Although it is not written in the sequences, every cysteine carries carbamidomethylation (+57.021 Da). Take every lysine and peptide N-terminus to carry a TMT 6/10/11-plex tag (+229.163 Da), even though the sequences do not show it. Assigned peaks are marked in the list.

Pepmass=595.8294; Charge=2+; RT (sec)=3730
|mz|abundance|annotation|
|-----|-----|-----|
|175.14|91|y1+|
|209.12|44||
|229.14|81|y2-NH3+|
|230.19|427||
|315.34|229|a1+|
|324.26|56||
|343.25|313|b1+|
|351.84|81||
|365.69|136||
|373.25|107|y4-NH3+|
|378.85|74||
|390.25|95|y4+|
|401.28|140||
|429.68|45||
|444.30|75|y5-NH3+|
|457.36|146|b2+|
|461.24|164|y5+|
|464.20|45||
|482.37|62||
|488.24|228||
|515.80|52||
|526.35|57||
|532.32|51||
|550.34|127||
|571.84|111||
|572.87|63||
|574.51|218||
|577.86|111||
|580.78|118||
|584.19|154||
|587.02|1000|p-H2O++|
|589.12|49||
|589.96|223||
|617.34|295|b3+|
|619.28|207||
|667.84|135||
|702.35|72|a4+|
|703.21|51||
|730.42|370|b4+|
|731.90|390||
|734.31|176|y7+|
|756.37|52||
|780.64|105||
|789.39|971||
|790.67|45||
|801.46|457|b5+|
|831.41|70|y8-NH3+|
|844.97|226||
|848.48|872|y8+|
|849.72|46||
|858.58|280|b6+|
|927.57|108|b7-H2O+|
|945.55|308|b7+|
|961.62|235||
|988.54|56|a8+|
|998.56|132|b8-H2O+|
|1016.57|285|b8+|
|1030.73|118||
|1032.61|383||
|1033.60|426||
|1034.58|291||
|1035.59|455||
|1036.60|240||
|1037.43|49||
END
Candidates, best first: {"INCIAGSAR": "very high, 99%"}
Modified residues: only the fixed ones
Molecular formula: C46[13C]4H88N15[15N]O15S
Theoretical neutral mass: 1189.6440 Da
Precursor error: +0.2 ppm
Bond coverage: 8 of 8
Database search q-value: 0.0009
Species: Paratrimastix pyriformis

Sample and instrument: Material from Paratrimastix pyriformis was analysed. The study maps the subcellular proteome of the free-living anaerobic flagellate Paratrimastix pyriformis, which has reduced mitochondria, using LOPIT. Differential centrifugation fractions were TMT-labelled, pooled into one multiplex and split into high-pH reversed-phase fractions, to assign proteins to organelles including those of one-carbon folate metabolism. Experimental condition: material: cells; tmt channels: differential centrifugation subcellular fractions (LOPIT). Proteolysis: trypsin. Precursors were fragmented using CID; instrument: Orbitrap Fusion. Fragment masses are of low resolution, good to about 0.5 m/z.